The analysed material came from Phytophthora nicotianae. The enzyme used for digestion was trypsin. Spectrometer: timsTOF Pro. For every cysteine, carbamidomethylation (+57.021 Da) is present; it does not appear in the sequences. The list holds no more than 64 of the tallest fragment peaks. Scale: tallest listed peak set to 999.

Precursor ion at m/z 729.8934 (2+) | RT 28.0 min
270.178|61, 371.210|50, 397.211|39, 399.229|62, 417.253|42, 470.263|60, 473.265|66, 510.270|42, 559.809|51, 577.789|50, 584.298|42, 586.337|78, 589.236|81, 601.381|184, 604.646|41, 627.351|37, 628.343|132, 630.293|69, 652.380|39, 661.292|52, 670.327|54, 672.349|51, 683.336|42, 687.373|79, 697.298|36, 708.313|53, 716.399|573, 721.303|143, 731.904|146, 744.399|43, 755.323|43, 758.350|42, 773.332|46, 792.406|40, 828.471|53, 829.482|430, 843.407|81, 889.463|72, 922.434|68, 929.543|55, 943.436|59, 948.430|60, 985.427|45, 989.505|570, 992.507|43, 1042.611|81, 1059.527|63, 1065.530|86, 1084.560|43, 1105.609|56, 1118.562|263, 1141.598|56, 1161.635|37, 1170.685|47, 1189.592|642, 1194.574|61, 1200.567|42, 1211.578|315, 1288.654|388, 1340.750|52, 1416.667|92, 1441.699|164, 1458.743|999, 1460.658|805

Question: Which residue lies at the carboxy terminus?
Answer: Residue: lysine (K).

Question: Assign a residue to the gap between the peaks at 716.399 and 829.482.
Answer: Taking the difference yields 113.083, in agreement with leucine or isoleucine (L/I), residue mass 113.084.

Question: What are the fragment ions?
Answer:
417.25	y4
716.40	y7 +DAL
829.48	y8 +L
989.51	y9 +C
1118.56	y10 +E
1189.59	y11 +A
1288.65	y12 +V
270.18	b3 +AVV
470.26	b5 +AE
630.29	b6 +C

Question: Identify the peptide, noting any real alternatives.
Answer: AVVAECLDALQAAK
Conf.: almost certain, 99%